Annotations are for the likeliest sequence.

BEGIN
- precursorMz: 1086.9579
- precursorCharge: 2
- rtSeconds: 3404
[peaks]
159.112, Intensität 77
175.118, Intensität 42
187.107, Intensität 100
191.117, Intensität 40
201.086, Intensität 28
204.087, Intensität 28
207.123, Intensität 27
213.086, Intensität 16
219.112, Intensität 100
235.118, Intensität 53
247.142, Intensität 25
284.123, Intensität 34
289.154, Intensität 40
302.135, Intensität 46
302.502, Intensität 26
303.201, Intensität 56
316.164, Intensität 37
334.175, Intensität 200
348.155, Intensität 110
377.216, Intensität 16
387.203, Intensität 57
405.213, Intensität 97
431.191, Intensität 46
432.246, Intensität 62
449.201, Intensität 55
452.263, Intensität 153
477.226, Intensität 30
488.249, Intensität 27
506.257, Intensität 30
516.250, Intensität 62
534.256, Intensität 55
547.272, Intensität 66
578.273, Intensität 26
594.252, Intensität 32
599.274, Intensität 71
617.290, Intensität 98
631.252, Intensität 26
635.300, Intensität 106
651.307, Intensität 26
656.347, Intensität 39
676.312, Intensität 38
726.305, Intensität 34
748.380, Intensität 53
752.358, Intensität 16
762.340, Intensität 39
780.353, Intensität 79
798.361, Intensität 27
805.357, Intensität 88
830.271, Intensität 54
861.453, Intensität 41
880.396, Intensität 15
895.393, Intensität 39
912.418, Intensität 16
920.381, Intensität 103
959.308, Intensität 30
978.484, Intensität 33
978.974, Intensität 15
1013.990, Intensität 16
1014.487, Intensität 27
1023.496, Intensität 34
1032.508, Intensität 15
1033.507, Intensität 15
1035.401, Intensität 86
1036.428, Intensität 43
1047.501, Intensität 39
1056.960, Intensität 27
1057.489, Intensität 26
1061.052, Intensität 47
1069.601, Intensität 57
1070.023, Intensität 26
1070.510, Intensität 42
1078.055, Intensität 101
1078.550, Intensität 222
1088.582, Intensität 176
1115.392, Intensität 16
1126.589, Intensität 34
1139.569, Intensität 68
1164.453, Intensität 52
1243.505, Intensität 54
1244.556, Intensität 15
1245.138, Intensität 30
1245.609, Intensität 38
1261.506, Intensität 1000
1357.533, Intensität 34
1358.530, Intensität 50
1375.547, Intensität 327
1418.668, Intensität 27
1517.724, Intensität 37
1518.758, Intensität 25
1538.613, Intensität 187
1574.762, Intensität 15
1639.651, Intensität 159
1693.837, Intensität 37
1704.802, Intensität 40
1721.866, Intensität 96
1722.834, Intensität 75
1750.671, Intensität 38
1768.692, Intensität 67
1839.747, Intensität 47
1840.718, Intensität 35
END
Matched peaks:
a2 159.112
b2 187.107
int. FA-CO 191.117
int. AE 201.086
int. FA 219.112
int. VF 247.142
int. AET-H2O 284.123
int. AET 302.135
y3 303.201
b3-H2O 316.164
b3 334.175
int. FAE 348.155
a4 377.216
b4-H2O 387.203
b4 405.213
y4 432.246
int. FAET 449.201
a5 506.257
b5-H2O 516.250
b5 534.256
y5 547.272
b6-H2O 617.290
y11++ 631.252
b6 635.300
y6 676.312
b7-H2O 780.353
b7 798.361
y7 805.357
b8-NH3 895.393
b8 912.418
y8 920.381
y9 1035.401
y10 1164.453
y11-H2O 1243.505
y11 1261.506
y12-H2O 1357.533
y12-NH3 1358.530
y12 1375.547
y13 1538.613
y14 1639.651
y15-H2O 1750.671
y15 1768.692
y16 1839.747
Assignment: SVFAETYNPEDDEEDEGVK 99%
Mods: none
Monoisotopic mass: 2171.9019 Da
Precursor error: -0.3 ppm
Matched intensity: 62%
Measured neutral mass: 2171.901 Da

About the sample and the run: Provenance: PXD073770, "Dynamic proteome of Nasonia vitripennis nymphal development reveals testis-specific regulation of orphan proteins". The biological source of the sample is Nasonia vitripennis. Digestion protease: trypsin. Measured on Q Exactive HF.